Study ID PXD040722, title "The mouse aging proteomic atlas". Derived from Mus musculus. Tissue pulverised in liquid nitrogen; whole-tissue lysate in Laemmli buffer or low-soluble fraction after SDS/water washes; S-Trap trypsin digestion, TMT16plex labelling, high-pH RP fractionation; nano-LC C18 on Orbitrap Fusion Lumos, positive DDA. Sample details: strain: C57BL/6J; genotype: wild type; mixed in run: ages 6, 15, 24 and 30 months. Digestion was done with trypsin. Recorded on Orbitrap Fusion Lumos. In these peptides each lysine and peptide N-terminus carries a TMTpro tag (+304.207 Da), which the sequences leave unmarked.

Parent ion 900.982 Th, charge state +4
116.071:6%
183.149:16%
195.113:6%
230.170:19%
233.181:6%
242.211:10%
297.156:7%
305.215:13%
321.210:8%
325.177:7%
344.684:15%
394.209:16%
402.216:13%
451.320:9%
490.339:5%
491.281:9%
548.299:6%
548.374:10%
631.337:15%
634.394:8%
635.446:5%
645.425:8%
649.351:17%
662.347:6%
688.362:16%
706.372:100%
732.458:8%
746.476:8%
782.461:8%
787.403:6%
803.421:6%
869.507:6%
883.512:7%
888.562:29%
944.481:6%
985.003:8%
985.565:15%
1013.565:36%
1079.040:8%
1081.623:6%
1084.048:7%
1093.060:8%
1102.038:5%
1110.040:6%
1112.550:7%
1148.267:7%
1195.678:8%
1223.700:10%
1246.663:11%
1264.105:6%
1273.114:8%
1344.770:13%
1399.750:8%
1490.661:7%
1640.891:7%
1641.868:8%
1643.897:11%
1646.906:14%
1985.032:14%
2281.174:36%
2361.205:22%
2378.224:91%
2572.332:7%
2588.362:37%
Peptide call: GEGTGPPLPLPPAQPGAEGGGDRGAGDRPSPK
Confidence: high, 90%
PTMs: only the fixed ones | Elemental formula: C143[13C]14H252N42[15N]4O50 | Calculated mass: 3599.8942 Da | Bonds covered: 15 of 31 | Organism: Mus musculus | Stretches of unproven order: G1-E2, P7-L8, P9-L10, P12-Q14, G16-D22, R23-D27, P29-S30
Ions assigned: 195.113 = int PP, 297.156 = int PAQ, 305.215 = cleaved tag, 394.209 = int PPAQ, 451.320 = y1, 491.281 = b2, 548.299 = b3, 548.374 = y2, 631.337 = b4-H2O, 649.351 = b4, 662.347 = y18³⁺, 688.362 = b5-H2O, 706.372 = b5, 732.458 = y4, 803.421 = b6, 888.562 = y5, 944.481 = y17²⁺, 985.565 = a8, 1013.565 = b8, 1084.048 = y20-NH3²⁺, 1223.700 = b10, 1344.770 = y10, 1399.750 = y26²⁺, 1985.032 = y18, 2281.174 = y21, 2361.205 = y22-NH3, 2378.224 = y22, 2588.362 = y24